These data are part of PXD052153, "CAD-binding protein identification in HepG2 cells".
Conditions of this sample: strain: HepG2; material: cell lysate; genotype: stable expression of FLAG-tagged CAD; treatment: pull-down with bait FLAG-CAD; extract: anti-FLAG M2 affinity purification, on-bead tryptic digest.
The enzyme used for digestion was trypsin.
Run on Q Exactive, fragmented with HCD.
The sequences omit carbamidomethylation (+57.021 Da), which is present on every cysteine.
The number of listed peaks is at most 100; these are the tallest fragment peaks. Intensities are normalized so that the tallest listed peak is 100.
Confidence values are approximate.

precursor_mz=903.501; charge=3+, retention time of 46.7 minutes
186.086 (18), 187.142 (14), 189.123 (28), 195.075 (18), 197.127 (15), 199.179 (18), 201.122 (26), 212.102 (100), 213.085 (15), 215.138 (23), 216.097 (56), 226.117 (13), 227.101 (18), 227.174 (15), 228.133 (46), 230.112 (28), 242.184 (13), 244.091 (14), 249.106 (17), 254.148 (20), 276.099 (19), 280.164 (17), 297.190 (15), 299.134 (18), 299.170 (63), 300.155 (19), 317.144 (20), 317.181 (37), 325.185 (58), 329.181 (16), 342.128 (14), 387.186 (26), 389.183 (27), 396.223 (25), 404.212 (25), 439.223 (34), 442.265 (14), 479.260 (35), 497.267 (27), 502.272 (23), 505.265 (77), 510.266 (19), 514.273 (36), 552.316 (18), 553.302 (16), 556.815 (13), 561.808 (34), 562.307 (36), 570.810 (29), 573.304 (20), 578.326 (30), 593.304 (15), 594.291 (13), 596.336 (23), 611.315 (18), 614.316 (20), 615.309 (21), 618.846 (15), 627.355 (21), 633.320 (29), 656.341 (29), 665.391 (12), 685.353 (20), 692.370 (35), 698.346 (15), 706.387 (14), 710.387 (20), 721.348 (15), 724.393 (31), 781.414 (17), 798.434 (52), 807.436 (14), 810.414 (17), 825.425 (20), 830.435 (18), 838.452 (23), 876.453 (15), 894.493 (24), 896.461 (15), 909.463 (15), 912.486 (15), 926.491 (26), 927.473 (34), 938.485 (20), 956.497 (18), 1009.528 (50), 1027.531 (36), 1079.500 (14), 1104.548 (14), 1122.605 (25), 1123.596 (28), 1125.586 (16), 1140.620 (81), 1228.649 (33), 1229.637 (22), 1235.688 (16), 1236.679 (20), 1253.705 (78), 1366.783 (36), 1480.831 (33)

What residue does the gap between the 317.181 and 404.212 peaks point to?
The separation is 87.031, consistent with serine (S) at residue mass 87.032.

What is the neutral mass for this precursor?
2707.481 Da, obtained as 3 × (m/z − 1.00728).

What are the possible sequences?
ALKEENIQTLLINPNIATVQTSQGL, firm

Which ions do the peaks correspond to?
- 212.102: int. NP
- 1140.620: b10
- 1253.705: b11
- 505.265: y5
- 299.170: y3-H2O
- 325.185: int. INP
- 216.097: int. SQ
- 798.434: b7
- 1009.528: b9-H2O
- 228.133: int. NI
- 317.181: y3
- 1366.783: b12
- 514.273: b9²⁺
- 1027.531: b9
- 562.307: b10-NH3²⁺
- 561.808: b10-H2O²⁺
- 1228.649: y12
- 1480.831: b13
- 633.320: y6
- 570.810: b10²⁺
- 189.123: y2
- 230.112: int. QT
- 1123.596: b10-NH3
- 497.267: int. PNIAT
- 201.122: int. TV
- 926.491: b8
- 387.186: y4-NH3
- 396.223: int. PNIA
- 404.212: y4
- 1122.605: b10-H2O
- 894.493: b16-NH3²⁺
- 215.138: int. TL
- 596.336: int. PNIATV
- 615.309: y6-H2O
- 627.355: b11²⁺
- 685.353: b6
- 317.144: int. QTS
- 1236.679: b11-NH3
- 300.155: y3-NH3
- 199.179: int. LL-CO
- 186.086: int. QG
- 299.134: int. QTS-H2O
- 781.414: b7-NH3
- 553.302: b5-H2O
- 1235.688: b11-H2O
- 329.181: int. TVQ
- 227.174: int. LL
- 197.127: int. TL-H2O
- 618.846: b11-NH3²⁺
- 909.463: b8-NH3
- 244.091: int. EN
- 187.142: int. TL-CO
- 442.265: b4
- 242.184: int. LK

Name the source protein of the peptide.
Multifunctional protein CAD (CAD, P27708), residues 422 to 446.

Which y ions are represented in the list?
y2, y3, y4, y5, y6 and y12.

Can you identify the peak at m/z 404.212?
Assignment for m/z 404.212: y4, i.e. the last 4 residues (SQGL), charge 1+.

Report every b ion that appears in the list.
b4, b6, b7, b8, b9, b10, b11, b12 and b13.